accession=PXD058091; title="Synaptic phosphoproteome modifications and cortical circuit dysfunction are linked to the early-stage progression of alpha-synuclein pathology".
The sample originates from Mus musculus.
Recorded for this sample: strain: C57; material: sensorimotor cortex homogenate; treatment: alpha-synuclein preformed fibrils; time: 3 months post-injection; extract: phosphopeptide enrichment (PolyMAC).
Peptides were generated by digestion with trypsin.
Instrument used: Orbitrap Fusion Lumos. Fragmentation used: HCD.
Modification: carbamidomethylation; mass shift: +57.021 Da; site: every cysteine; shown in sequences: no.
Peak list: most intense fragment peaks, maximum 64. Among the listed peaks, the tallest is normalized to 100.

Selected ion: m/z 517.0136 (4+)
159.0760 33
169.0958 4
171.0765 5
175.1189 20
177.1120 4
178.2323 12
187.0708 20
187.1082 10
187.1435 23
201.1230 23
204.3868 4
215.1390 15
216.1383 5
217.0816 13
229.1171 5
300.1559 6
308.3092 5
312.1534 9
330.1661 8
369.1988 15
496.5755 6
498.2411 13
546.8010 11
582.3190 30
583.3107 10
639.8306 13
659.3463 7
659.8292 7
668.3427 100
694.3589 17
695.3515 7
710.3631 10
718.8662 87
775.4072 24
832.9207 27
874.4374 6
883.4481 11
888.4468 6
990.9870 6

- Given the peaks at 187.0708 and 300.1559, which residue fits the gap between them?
  The gap comes to 113.0851. The residue that fits is leucine or isoleucine (L/I), residue mass 113.0841.

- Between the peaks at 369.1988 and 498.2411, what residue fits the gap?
  The match is glutamate (E): gap 129.0423, residue mass 129.0426.

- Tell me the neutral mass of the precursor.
  Neutral mass = 4 × (m/z − 1.00728) = 2064.025 Da.

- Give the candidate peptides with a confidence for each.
  DALTDLTGDAERLPVEGHR
Match probability: 99%

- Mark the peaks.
  a(2): 159.0760
y(1): 175.1189
b(2): 187.0708
LT-CO internal: 187.1435
DL-CO internal: 201.1230
LT internal: 215.1390
TD internal: 217.0816
DL internal: 229.1171
b(3): 300.1559
LTD-H2O internal: 312.1534
LTD internal: 330.1661
y(3): 369.1988
y(4): 498.2411
y(9) 2+: 546.8010
y(10) 2+: 582.3190
y(11) 2+: 639.8306
y(12)-NH3 2+: 659.8292
y(12) 2+: 668.3427
y(6): 694.3589
y(13) 2+: 718.8662
y(14) 2+: 775.4072
y(15) 2+: 832.9207
y(16)-H2O 2+: 874.4374
y(16) 2+: 883.4481